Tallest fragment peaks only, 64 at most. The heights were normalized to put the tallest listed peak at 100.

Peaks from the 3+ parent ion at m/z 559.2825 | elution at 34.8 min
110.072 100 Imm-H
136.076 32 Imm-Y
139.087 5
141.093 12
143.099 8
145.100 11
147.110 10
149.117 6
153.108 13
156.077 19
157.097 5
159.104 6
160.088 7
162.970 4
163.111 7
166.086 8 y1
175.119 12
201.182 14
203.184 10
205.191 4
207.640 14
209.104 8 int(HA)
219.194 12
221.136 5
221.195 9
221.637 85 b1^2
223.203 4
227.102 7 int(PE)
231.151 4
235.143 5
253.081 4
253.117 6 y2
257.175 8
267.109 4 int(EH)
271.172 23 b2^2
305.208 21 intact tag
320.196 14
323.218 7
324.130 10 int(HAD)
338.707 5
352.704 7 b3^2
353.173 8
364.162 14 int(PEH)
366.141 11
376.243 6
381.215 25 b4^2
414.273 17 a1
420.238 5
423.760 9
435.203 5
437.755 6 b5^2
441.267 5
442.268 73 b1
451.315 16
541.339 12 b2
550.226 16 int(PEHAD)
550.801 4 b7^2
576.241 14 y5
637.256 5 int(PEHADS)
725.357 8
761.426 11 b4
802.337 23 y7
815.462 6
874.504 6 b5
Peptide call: [+304.2054]-HVYGIPEHADSF (firm)
Modifications: an iTRAQ 8-plex tag on the N-terminus
Molecular formula: C70[13C]7H110N19[15N]O22
Monoisotopic mass: 1674.8309 Da
Error: -3.1 ppm
Cleavages seen: 8 of 11
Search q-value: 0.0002
Source protein: Glucosidase II subunit alpha (C7M84_001073, A0A3R7PRD0)
Location: 229-240
Organism: Penaeus vannamei
Specificity: one end was not made by the enzyme

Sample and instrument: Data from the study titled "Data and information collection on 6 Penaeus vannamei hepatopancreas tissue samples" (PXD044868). Sample origin: Penaeus vannamei. The digest was prepared with trypsin. Instrument for these spectra: Q Exactive HF.